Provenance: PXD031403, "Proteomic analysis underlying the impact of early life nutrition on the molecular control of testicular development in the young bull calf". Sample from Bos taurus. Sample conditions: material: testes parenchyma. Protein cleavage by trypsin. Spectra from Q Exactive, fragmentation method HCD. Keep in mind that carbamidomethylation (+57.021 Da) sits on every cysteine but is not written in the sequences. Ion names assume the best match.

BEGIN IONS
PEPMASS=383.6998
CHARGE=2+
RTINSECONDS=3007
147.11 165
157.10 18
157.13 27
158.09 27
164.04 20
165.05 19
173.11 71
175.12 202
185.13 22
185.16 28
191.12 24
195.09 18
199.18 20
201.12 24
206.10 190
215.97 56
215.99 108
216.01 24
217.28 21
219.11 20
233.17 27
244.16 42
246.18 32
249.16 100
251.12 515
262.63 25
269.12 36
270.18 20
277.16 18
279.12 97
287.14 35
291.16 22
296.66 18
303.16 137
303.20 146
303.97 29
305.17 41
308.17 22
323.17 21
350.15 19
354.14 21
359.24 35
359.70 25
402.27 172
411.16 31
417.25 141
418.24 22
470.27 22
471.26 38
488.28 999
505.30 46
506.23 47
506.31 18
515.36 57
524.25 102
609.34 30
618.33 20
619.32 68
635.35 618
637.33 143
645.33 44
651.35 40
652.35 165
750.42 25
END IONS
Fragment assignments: y1 (147.11) | y5 (488.28) | y6 (619.32) | b2 (279.12) | y5-NH3 (471.26) | a2 (251.12)
First choice: FMIGNGK, 50%
Observed mass: 765.385 Da
Apparently also in the isolation window: LGHTDILVGVK (3+, m/z 384.56): y2 (246.18) | y3 (303.20) | b3 (308.17) | y4 (402.27) | y5 (515.36) | b5 (524.25) | b6 (637.33) | b7 (750.42)